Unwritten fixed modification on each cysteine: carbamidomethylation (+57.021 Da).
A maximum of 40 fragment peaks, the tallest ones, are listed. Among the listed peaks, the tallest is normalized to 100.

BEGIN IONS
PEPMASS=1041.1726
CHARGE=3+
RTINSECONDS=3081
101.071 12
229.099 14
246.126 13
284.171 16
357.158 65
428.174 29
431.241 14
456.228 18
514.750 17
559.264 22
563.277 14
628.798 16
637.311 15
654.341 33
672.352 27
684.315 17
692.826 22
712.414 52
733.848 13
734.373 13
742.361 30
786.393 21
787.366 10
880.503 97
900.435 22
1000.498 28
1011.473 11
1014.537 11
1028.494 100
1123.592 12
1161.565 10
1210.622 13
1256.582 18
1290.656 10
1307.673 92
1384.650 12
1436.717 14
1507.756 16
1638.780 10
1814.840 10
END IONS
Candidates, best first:
1. MREAALNNQPMQVMAEPSNEPAPALFHK | confident
Chemical formula: C134H213N39O41S3; Matched intensity: 89%; Bond coverage: 18 of 27; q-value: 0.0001; Taxon: Mus musculus; Observed mass: 3120.496 Da; Order not fixed by the main ion series: M1-A5, N19-E20, P21-A22, P23-L25, H27-K28
Marked peaks: {"y2": 284.171, "y3": 431.241, "y6": 712.414, "y8": 880.503, "y10": 1123.592, "y11": 1210.622, "y12": 1307.673, "y12++": 654.341, "y13": 1436.717, "y14": 1507.756, "b5": 559.264, "b6": 672.352, "b7": 786.393, "b8": 900.435, "b9": 1028.494, "b9++": 514.750, "b10++": 563.277, "b11": 1256.582, "b11++": 628.798, "b12": 1384.650, "b12++": 692.826, "b13++": 742.361, "b16": 1814.840, "y12-NH3": 1290.656, "b9-NH3": 1011.473, "b12-NH3++": 684.315, "b13-NH3++": 733.848, "a9": 1000.498, "int(PM)": 229.099, "int(QPM)": 357.158, "int(PMQV)": 456.228, "immonium Q": 101.071}

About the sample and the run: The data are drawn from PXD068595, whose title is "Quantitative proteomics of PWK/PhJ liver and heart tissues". The specimen is from Mus musculus. Recorded for this sample: strain: PWK/PhJ; material: heart. Proteolytic enzyme: trypsin. Data were collected with HCD fragmentation on Orbitrap Exploris 480.